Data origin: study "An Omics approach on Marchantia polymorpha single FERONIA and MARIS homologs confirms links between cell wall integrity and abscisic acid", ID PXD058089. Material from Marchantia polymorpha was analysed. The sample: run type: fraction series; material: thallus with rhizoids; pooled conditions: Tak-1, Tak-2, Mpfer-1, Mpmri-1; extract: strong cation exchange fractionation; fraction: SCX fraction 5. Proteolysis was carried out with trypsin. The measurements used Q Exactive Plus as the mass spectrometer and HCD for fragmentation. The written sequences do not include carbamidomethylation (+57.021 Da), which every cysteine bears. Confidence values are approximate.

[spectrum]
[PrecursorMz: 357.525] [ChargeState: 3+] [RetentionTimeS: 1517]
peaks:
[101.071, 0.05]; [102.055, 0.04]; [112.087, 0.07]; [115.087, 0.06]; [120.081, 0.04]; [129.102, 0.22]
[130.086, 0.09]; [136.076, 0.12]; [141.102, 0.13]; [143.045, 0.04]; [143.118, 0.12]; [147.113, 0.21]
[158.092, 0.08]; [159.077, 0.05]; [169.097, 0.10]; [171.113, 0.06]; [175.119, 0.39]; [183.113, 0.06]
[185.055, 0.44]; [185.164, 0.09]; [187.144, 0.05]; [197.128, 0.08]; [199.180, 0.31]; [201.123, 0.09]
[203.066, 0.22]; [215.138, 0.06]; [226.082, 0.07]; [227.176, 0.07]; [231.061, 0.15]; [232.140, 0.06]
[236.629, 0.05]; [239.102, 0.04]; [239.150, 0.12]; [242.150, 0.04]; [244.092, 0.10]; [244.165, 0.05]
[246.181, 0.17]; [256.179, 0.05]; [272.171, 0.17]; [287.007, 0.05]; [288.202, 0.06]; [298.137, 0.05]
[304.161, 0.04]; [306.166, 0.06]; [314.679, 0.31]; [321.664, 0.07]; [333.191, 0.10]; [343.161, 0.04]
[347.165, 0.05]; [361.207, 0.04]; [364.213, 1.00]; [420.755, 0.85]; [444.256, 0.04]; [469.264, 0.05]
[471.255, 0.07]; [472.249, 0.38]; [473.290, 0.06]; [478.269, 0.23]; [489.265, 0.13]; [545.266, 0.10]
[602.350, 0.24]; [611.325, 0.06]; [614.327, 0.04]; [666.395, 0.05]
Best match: DDLVRPAER (almost certain, 99%)
PTMs: none; Formula: C44H75N15O16; Theoretical neutral mass: 1069.5516 Da; Explained intensity: 50%; Bonds covered: 7 of 8; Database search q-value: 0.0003; Organism: Marchantia polymorpha; Order taken from the database: P6-A7
Ion assignments:
- y1, 175.119
- y2, 304.161
- y4, 472.249
- y4^2, 236.629
- y5^2, 314.679
- y6^2, 364.213
- y7^2, 420.755
- y8^2, 478.269
- b2, 231.061
- y1-NH3, 158.092
- y5-NH3, 611.325
- y5-NH3^2, 306.166
- y8-H2O^2, 469.264
- a2, 203.066
- internal PA-CO, 141.102
- internal PA, 169.097
- internal VR, 256.179
- internal PAE, 298.137
- imm. E, 102.055
- imm. R-NH3, 112.087